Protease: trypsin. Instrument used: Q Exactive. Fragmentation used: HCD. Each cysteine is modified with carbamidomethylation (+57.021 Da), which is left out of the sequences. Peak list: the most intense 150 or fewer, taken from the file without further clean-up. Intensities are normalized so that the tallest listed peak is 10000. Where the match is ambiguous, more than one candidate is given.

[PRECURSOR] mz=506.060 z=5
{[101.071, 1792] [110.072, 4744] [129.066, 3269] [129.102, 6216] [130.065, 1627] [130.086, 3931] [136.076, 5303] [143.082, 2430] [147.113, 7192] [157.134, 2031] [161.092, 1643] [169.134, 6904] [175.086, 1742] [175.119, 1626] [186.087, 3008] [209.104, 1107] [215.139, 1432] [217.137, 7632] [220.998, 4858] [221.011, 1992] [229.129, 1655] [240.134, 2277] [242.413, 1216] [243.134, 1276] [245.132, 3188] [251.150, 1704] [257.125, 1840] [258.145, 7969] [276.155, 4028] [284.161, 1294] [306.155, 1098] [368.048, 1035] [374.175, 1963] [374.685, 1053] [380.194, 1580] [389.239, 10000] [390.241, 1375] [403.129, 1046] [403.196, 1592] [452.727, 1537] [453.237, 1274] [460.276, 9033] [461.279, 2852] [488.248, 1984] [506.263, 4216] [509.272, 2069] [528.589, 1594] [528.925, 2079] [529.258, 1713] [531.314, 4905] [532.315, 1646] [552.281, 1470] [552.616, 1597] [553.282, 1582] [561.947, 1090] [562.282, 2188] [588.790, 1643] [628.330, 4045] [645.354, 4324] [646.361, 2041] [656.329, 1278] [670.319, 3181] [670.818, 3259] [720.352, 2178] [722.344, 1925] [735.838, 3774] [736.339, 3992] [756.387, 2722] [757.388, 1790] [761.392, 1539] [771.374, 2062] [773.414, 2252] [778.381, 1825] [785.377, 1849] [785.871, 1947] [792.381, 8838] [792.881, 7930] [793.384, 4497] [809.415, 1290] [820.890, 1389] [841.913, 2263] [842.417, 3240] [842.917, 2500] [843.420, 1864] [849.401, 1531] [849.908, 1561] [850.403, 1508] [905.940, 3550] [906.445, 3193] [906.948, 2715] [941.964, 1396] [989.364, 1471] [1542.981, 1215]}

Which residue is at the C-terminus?
K, lysine.

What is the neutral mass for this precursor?
Taking the proton mass 1.00728 off the m/z and then multiplying by 5 gives 2525.264 Da.

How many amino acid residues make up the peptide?
Its length is 23 residues.

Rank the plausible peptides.
IMELHHDKHHAAYVAGANAALEK (99%)

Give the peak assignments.
y3	389.239
y4	460.276
b13++	792.381
y2-H2O	258.145
b13++ isotope	792.881
a2	217.137
y1	147.113
y1-H2O	129.102
Imm-Y	136.076
y5	531.314
Imm-H	110.072
b13++ 2nd isotope	793.384
y6	645.354
y6-NH3	628.330
y2	276.155
y1-NH3	130.086
b16++	905.940
int AG	129.066
b14++ isotope	842.417
b16++ isotope	906.445
b2	245.132
int AN	186.087
y4 isotope	461.279
y8-NH3	756.387
b16++ 2nd isotope	906.948
b14++ 2nd isotope	842.917
int AA	143.082
b14++	841.913
y8	773.414
b9-H2O++	562.282
b13+++ isotope	528.925
y6 isotope	646.361
b3	374.175
b14++ 3rd isotope	843.420
int ANA	257.125
int AG-CO	101.071
y8-NH3 isotope	757.388
b13+++ 2nd isotope	529.258
int LH	251.150
y5 isotope	532.315
b13+++	528.589
int ELH	380.194
y21+++	761.392
int EL-CO	215.139
y3 isotope	390.241
int EL	243.134
int HA	209.104

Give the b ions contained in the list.
b2, b3, b13, b14 and b16.

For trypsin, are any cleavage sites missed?
The peptide has 1, after K8.

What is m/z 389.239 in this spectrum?
m/z 389.239 corresponds to y3, i.e. the last 3 residues (LEK), charge 1+.